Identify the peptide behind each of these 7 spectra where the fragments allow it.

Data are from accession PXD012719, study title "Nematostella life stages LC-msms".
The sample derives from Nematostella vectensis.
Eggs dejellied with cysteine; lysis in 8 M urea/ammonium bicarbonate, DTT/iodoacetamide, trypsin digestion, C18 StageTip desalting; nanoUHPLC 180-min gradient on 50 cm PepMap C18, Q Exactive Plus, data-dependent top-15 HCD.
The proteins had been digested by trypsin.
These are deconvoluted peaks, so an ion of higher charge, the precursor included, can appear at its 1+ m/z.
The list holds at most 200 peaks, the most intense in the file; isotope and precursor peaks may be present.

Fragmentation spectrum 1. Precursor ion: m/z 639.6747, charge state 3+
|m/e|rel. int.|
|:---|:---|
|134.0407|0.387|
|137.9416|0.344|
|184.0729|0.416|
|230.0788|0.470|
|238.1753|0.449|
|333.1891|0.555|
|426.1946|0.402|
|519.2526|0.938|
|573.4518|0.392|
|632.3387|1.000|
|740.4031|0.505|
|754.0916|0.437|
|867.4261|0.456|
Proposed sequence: QAGLEQLFVDAIIADASR [60%]
Annotated peaks: 333.1891 [y3] | 519.2526 [y5] | 632.3387 [y6] | 740.4031 [b7]

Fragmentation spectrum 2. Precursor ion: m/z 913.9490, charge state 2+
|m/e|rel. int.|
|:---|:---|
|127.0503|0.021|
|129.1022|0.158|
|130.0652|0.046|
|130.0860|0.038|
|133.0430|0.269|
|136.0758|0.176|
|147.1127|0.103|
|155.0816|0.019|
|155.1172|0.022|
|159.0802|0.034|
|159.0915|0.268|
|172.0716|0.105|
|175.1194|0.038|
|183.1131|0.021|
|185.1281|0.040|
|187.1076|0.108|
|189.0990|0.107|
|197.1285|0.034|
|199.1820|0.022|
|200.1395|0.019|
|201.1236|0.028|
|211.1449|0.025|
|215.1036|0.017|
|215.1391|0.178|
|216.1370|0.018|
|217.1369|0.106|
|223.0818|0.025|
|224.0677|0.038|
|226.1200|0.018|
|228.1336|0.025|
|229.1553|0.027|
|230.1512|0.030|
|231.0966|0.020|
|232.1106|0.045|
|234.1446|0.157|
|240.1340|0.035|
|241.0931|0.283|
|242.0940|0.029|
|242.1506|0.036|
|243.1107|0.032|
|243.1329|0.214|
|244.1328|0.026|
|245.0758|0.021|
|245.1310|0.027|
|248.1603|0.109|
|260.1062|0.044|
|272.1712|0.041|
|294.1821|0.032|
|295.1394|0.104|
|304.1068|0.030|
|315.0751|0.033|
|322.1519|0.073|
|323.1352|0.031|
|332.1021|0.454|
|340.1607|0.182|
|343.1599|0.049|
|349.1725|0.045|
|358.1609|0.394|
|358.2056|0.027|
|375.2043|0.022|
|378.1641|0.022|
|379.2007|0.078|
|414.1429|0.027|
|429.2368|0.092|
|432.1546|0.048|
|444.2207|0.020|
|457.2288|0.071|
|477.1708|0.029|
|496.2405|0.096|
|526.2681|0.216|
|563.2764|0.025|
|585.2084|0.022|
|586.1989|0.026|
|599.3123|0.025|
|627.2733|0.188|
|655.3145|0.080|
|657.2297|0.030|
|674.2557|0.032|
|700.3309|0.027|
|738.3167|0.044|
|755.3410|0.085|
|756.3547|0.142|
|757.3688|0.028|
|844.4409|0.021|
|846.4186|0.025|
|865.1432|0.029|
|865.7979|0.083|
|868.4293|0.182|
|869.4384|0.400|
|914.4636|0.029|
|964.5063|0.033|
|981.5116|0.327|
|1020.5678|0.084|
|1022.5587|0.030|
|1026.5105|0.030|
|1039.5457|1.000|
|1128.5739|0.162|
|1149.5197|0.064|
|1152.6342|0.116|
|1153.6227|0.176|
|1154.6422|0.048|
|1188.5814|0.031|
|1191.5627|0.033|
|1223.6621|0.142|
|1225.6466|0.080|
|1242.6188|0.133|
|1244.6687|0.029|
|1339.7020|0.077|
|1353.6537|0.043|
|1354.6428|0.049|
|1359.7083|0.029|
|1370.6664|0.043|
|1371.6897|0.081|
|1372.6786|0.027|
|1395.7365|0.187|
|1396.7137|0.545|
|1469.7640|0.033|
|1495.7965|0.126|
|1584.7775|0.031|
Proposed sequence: LEDVQNFILQMFDSK [99%]
Theoretical neutral mass: 1825.8920 Da
Protein's organism: Nematostella vectensis
Residues whose order the peaks leave open: L1-E2
Annotated peaks: 129.1022 [y1-H2O] | 130.0860 [y1-NH3] | 147.1127 [y1] | 215.1391 [a2] | 216.1370 [y2-H2O] | 234.1446 [y2] | 243.1329 [b2] | 343.1599 [int DVQ] | 349.1725 [y3] | 358.1609 [b3] | 375.2043 [int NFI] | 429.2368 [a4] | 457.2288 [b4] | 496.2405 [y4] | 627.2733 [y5] | 738.3167 [y6-NH3] | 755.3410 [y6] | 868.4293 [y7] | 981.5116 [y8] | 1128.5739 [y9] | 1242.6188 [y10] | 1353.6537 [y11-NH3] | 1370.6664 [y11] | 1469.7640 [y12] | 1584.7775 [y13]

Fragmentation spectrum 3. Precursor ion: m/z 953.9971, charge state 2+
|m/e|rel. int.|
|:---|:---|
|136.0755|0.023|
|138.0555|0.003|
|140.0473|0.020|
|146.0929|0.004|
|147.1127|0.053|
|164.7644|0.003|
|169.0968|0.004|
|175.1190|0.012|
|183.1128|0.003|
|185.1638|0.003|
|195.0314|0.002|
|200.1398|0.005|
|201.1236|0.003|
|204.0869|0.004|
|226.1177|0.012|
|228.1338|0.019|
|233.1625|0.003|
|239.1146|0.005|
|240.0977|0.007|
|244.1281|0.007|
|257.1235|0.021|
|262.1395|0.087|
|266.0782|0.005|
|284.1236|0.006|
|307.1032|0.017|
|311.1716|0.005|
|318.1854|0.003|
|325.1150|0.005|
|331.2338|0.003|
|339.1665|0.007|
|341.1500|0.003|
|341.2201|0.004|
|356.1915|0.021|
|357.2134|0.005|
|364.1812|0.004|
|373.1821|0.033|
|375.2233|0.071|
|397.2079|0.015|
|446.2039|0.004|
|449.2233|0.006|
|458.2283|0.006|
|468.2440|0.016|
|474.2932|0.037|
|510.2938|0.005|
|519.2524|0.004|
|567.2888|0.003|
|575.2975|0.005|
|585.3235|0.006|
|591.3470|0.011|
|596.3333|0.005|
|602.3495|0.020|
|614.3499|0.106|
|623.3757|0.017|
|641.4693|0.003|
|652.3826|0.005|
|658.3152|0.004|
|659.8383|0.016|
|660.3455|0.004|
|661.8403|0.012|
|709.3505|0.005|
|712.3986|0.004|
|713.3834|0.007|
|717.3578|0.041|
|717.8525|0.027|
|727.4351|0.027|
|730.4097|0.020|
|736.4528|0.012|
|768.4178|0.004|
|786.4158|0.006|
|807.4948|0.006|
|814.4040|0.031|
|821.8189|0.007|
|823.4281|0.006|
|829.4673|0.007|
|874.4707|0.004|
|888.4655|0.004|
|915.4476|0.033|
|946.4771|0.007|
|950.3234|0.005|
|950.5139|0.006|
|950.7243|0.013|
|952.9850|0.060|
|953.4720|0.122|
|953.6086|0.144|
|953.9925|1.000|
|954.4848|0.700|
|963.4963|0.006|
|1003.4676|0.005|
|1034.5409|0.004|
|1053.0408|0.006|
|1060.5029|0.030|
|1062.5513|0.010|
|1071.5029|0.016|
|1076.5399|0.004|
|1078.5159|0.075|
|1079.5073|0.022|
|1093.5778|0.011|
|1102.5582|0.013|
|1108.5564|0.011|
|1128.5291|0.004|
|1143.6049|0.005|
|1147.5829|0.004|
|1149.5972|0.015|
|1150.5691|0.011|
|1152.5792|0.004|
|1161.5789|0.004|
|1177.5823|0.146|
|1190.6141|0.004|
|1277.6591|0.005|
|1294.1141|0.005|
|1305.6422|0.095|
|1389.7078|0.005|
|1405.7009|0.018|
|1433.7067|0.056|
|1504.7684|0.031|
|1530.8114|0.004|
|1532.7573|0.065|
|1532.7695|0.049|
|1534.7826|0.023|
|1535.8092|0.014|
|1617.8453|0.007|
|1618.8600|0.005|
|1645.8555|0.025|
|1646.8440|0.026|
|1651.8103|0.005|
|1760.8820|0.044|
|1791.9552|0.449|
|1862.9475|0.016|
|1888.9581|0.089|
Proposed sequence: DTRPTSGVTYVQQVIDK [99%]
Theoretical neutral mass: 1905.9796 Da
Protein's organism: Nematostella vectensis
Residues whose order the peaks leave open: T2-R3, P4-S6, G7-V8
Annotated peaks: 136.0755 [Imm-Y] | 147.1127 [y1] | 183.1128 [int VT-H2O] | 200.1398 [int VQ-CO] | 201.1236 [int VT] | 228.1338 [int VQ] | 244.1281 [y2-H2O] | 257.1235 [int QQ] | 262.1395 [y2] | 341.2201 [int QVI] | 356.1915 [int VQQ] | 357.2134 [y3-H2O] | 373.1821 [b3] | 375.2233 [y3] | 449.2233 [b9-H2O(2+)] | 458.2283 [b9(2+)] | 474.2932 [y4] | 519.2524 [int YVQQ] | 585.3235 [y5-NH3] | 602.3495 [y5] | 658.3152 [b6] | 712.3986 [y6-H2O] | 713.3834 [y6-NH3] | 717.3578 [b13(2+)] | 730.4097 [y6] | 814.4040 [b8] | 823.4281 [b15(2+)] | 829.4673 [y7] | 915.4476 [b9] | 953.9925 [parent(2+)] | 1060.5029 [b10-H2O] | 1078.5159 [b10] | 1093.5778 [y9] | 1177.5823 [b11] | 1305.6422 [b12] | 1405.7009 [a13] | 1433.7067 [b13] | 1504.7684 [a14] | 1532.7695 [b14] | 1645.8555 [b15] | 1760.8820 [b16] | 1791.9552 [y16]

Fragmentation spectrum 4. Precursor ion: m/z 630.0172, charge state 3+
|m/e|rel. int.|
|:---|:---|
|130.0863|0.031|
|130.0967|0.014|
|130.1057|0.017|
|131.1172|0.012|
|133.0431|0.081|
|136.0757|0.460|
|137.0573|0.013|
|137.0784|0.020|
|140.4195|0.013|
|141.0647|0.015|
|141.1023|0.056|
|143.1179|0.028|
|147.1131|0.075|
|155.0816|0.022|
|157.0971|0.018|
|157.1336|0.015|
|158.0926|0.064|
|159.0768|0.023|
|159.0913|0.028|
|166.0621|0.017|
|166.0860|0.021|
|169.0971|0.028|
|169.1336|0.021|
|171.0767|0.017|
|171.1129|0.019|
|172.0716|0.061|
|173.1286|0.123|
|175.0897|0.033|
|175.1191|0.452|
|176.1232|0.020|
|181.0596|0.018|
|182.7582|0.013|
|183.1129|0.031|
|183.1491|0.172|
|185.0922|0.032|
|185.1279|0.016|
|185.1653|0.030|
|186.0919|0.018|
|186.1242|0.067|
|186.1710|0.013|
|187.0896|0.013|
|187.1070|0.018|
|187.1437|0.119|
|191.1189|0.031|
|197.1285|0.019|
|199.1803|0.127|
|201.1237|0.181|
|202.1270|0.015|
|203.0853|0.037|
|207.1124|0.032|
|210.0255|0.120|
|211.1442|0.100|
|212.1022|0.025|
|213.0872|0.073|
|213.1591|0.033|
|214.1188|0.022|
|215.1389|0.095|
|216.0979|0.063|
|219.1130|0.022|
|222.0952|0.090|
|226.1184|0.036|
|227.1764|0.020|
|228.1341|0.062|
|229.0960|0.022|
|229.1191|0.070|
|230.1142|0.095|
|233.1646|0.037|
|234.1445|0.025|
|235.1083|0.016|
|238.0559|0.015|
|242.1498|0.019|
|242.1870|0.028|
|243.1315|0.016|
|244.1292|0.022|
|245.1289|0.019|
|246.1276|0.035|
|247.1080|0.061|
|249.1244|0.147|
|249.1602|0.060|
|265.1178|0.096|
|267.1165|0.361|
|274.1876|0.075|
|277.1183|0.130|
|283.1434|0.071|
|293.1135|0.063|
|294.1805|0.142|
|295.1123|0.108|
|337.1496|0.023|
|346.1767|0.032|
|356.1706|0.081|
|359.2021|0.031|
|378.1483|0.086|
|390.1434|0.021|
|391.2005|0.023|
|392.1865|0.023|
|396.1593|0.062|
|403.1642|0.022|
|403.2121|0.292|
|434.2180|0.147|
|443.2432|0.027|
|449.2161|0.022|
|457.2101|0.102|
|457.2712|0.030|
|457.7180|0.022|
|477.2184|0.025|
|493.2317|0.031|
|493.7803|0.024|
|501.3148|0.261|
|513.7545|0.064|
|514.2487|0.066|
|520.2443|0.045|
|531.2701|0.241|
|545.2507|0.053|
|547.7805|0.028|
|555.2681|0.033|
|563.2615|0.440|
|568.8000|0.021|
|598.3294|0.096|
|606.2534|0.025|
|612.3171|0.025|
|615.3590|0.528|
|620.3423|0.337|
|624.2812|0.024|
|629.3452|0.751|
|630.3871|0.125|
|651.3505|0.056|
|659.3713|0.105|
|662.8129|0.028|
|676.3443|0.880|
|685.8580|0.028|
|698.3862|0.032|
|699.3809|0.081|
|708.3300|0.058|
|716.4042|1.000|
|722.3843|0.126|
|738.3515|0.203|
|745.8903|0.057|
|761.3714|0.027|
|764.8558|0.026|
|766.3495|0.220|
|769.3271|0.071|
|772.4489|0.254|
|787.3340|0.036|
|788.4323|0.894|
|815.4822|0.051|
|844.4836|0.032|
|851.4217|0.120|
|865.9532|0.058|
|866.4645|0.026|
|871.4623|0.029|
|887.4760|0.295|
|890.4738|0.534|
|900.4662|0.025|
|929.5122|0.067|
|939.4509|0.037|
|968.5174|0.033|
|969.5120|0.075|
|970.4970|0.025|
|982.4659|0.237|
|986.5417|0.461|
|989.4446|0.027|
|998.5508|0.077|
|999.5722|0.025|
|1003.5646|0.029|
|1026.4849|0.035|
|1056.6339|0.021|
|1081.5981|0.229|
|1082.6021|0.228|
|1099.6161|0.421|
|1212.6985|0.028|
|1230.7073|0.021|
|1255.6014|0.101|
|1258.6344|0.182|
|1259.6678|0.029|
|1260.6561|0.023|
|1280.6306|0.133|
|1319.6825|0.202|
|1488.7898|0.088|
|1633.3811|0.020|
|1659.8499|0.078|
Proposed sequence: KTGGLYPAPLTIIEC[+57.0215]VR [99%]
Theoretical neutral mass: 1887.0288 Da
Protein's organism: Nematostella vectensis
Residues whose order the peaks leave open: K1-Y6
Annotated peaks: 133.0431 [Imm-C(cam)] | 136.0757 [Imm-Y] | 137.0784 [Imm-Y isotope] | 158.0926 [y1-NH3] | 175.1191 [y1] | 176.1232 [y1 isotope] | 216.0979 [int TGG] | 228.1341 [int GGL] | 274.1876 [y2] | 359.2021 [b7(2+)] | 391.2005 [int GGLY] | 403.1642 [int IEC[+57.0215]] | 434.2180 [y3] | 443.2432 [b9(2+)] | 545.2507 [y4-H2O] | 563.2615 [y4] | 620.3423 [b6] | 676.3443 [y5] | 699.3809 [b7-H2O] | 788.4323 [b8] | 871.4623 [y16-H2O(2+)] | 890.4738 [y7] | 986.5417 [y8-NH3] | 1003.5646 [y8] | 1081.5981 [b11-H2O] | 1082.6021 [b11-H2O isotope] | 1099.6161 [b11] | 1212.6985 [b12]

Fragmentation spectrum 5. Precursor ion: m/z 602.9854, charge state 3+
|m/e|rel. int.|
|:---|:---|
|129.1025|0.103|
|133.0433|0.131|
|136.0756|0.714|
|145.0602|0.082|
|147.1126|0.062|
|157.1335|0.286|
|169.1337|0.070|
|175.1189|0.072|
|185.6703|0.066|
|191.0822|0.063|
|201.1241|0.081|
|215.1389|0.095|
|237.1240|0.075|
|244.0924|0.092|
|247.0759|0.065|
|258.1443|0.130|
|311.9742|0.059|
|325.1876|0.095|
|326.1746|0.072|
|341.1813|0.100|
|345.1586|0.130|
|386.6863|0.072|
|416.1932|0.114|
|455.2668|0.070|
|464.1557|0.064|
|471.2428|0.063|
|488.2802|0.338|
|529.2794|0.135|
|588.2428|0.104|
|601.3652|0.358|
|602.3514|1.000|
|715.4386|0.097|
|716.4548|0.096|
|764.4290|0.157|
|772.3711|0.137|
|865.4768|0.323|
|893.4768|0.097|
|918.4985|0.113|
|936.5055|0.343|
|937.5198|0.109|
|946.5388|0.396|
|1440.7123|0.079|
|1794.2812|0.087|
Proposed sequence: ALC[+57.0215]ALQDVATYINQVK [99%]
Theoretical neutral mass: 1805.9346 Da
Protein's organism: Nematostella vectensis
Residues whose order the peaks leave open: A1-C3, Q6-D7, N13-V15
Annotated peaks: 129.1025 [y1-H2O] | 133.0433 [Imm-C(cam)] | 136.0756 [Imm-Y] | 147.1126 [y1] | 157.1335 [a2] | 244.0924 [int QD] | 345.1586 [b3] | 416.1932 [b4] | 488.2802 [y4] | 529.2794 [b5] | 601.3652 [y5] | 764.4290 [y6] | 772.3711 [b7] | 865.4768 [y7] | 918.4985 [y8-H2O] | 936.5055 [y8]

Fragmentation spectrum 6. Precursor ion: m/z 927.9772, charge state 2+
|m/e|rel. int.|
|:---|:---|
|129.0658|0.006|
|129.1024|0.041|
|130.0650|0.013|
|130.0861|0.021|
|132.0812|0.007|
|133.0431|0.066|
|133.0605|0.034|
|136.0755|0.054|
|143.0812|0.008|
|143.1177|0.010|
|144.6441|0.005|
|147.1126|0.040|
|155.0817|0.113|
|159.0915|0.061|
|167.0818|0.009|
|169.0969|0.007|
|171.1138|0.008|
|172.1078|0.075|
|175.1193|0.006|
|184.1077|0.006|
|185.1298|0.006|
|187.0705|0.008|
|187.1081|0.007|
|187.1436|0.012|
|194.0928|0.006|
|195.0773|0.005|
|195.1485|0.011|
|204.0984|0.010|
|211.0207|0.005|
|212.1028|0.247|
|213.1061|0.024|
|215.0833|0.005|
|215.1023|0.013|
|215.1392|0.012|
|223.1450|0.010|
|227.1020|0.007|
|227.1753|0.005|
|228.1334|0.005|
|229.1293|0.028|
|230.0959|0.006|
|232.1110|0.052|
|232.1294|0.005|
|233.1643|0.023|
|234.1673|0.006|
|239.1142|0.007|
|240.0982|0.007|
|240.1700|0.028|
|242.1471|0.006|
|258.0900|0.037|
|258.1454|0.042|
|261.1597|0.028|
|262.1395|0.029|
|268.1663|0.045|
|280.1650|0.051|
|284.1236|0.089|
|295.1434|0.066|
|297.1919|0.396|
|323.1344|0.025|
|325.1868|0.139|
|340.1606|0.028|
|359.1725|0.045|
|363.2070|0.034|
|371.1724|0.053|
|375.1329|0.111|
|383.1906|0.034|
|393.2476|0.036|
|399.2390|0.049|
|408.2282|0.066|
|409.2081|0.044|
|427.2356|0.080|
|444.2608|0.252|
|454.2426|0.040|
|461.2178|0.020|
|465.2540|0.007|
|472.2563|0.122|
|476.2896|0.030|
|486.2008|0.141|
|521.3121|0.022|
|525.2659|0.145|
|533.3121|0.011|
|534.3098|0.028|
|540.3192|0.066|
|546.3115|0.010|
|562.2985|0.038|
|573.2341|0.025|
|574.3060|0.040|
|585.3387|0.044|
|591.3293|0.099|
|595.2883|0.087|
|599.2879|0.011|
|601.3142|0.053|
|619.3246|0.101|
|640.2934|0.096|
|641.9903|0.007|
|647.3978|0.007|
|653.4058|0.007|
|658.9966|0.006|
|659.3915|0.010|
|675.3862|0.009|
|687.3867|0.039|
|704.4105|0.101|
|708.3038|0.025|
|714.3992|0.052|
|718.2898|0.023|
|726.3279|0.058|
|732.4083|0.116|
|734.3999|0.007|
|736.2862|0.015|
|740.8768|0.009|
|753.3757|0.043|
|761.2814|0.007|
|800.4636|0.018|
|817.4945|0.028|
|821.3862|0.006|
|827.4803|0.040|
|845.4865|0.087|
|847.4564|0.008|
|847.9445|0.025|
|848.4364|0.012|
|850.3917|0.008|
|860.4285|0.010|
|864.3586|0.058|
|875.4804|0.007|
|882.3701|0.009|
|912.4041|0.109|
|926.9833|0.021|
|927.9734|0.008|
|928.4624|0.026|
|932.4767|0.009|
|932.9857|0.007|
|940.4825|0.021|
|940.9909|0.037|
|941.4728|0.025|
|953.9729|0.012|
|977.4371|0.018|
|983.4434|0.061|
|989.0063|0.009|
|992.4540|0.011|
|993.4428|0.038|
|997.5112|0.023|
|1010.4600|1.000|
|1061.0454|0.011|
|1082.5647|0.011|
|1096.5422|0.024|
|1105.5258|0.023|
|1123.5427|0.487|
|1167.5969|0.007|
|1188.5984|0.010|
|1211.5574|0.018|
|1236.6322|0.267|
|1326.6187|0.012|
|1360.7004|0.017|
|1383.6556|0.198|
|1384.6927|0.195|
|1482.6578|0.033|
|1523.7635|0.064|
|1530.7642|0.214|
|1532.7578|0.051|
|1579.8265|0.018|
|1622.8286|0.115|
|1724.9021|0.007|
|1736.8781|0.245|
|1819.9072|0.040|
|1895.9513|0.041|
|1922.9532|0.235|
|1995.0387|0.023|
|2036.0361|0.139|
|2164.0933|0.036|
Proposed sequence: GPGLFFILPC[+57.0215]IDSYQK [99%]
Theoretical neutral mass: 1853.9386 Da
Protein's organism: Nematostella vectensis
Residues whose order the peaks leave open: G1-P2, P9-C10, S13-Q15
Annotated peaks: 129.1024 [y1-H2O] | 130.0861 [y1-NH3] | 133.0431 [Imm-C(cam)] | 136.0755 [Imm-Y] | 143.1177 [int GL-CO] | 147.1126 [y1] | 155.0817 [b2] | 171.1138 [int GL] | 184.1077 [a3] | 194.0928 [b3-H2O] | 212.1028 [b3] | 213.1061 [b3 isotope] | 227.1753 [int IL] | 230.0959 [int PC[+57.0215]-CO] | 233.1643 [int LF-CO] | 234.1673 [int LF-CO isotope] | 258.0900 [int PC[+57.0215]] | 258.1454 [y2-NH3] | 261.1597 [int LF] | 268.1663 [int PGL] | 295.1434 [int FF] | 297.1919 [a4] | 325.1868 [b4] | 371.1724 [int LPC[+57.0215]] | 408.2282 [int LFF] | 444.2608 [a5] | 454.2426 [b5-H2O] | 472.2563 [b5] | 486.2008 [int PC[+57.0215]ID] | 521.3121 [int LFFI] | 525.2659 [y4] | 562.2985 [int PGLFF] | 573.2341 [int PC[+57.0215]IDS] | 591.3293 [a6] | 601.3142 [b6-H2O] | 619.3246 [b6] | 640.2934 [y5] | 675.3862 [int PGLFFI] | 704.4105 [a7] | 714.3992 [b7-H2O] | 732.4083 [b7] | 753.3757 [y6] | 817.4945 [a8] | 827.4803 [b8-H2O] | 845.4865 [b8] | 927.9734 [parent(2+)] | 992.4540 [y8-H2O] | 993.4428 [y8-NH3] | 1010.4600 [y8] | 1105.5258 [y9-H2O] | 1123.5427 [y9] | 1236.6322 [y10] | 1530.7642 [y12]

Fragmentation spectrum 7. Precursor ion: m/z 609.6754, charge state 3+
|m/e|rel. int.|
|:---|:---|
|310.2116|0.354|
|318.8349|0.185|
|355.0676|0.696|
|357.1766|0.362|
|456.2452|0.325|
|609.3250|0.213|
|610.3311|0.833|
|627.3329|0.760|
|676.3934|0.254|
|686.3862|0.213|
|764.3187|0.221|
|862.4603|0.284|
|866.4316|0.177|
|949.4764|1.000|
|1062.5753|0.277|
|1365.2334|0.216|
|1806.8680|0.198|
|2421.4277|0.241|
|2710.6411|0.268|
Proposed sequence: NIEVLVYGPPRVDLSR [60%]
Annotated peaks: 357.1766 [b3] | 456.2452 [b4] | 686.3862 [y12(2+)]